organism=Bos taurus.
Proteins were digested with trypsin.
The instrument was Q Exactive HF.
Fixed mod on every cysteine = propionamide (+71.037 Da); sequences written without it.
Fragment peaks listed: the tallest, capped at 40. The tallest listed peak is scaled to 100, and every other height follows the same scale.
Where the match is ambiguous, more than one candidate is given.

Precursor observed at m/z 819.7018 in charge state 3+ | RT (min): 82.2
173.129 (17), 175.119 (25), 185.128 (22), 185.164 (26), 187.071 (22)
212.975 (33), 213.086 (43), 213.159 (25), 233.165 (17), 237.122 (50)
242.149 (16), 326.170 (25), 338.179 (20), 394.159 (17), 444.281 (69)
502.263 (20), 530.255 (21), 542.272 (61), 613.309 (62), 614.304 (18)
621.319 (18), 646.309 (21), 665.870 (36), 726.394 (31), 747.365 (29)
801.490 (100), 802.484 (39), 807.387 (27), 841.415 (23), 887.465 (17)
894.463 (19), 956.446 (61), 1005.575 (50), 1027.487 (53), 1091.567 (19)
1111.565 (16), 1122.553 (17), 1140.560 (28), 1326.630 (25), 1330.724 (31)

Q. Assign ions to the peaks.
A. y1 = 175.119 | y2 = 338.179 | y4 = 542.272 | y5 = 613.309 | y6 = 726.394 | y7 = 841.415 | y8 = 956.446 | y9 = 1027.487 | y10 = 1140.560 | y12 = 1326.630 | b3 = 394.159 | y10-H2O = 1122.553 | a2 = 237.122 | int LAG = 242.149

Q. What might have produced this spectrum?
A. TYEMETTFQGELADDLAGFYR [0.99]

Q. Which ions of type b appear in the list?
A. b3.

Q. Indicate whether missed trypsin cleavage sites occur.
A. No site was missed.

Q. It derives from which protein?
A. Aminopeptidase N (ANPEP, P79098), residues 172 to 192.